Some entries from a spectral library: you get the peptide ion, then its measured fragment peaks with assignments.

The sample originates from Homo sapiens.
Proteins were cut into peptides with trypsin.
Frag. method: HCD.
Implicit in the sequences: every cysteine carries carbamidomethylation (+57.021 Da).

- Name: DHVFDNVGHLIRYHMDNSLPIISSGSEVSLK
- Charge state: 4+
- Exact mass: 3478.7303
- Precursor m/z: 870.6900
#mz Height assignment
110.072 19 H immonium
136.076 11 Y immonium
147.113 9 y1
175.119 10
183.149 51 internal LP-CO
201.123 9 internal SL
211.144 46 internal LP
226.119 18
253.093 60 b2
272.172 23
301.187 13
324.228 12 internal LPI
347.230 20 y3
352.162 30 b3
393.696 9
442.193 8
509.993 16
511.225 8 b9++
554.292 8
571.320 70
608.843 37 y12++
614.261 8 b5
688.658 12 b17+++
688.992 19 b17+++ isotope
705.656 11
708.674 13
711.662 71
717.667 43 b18+++
718.661 11
719.395 30 y7
740.360 17
746.031 14
746.362 22
749.359 30
755.361 18 b19+++
786.385 24
787.709 11 b20+++
806.428 46 y8
814.910 8
850.427 8
852.424 12 b14++
891.416 13
893.459 100 y9
926.976 10
941.448 11
975.468 12 b16++
977.566 10
992.509 9
1006.543 85 y10
1008.526 10
1032.983 10
1062.516 9
1066.990 30 b18-H2O++
1075.522 10
1076.002 15 b18++
1110.038 11
1118.538 17
1119.589 18
1123.535 38 b19-H2O++
1132.539 43 b19++
1216.680 87 y12
1237.617 23 b21++
1238.100 14
1276.700 21
$$$$
Assignment confidence: high, 99%

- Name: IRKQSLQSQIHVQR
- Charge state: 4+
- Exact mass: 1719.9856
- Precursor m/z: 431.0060
#mz Height assignment
110.075 8
129.096 3
129.107 17
130.091 8
147.117 9
173.133 4
175.124 5
208.955 4
216.100 6
226.121 3
240.137 3
253.168 5 b2-NH3
258.147 6
263.679 3 b4++
270.161 7 y4++
270.197 3 b2
276.157 4
303.180 9 y2
307.196 3 b5++
326.701 4 y5++
340.735 6
341.228 5
349.740 17
360.032 4
361.029 4
383.198 8
398.289 9 b3
402.249 23 y3
407.199 3
422.250 4
422.496 4
426.505 8 precursor-H2O++++
426.754 16 precursor-NH3++++
427.003 13 precursor-NH3++++ isotope
434.248 12 y7++
440.711 9
479.800 3
485.312 4
489.272 11 y8-H2O++
489.767 21 y8-NH3++
498.277 7 y8++
508.250 10
515.597 11
517.929 9
521.602 10
526.358 3
530.931 10
535.316 4 b9++
536.936 100
539.310 26 y4
542.275 6
551.281 7
601.805 4
613.385 5 b5
619.283 4
629.329 4
637.292 13
652.395 8 y5
729.385 9
731.846 5
740.853 3
844.412 15
861.438 4
867.485 6 y7
$$$$
Assignment confidence: high, 99%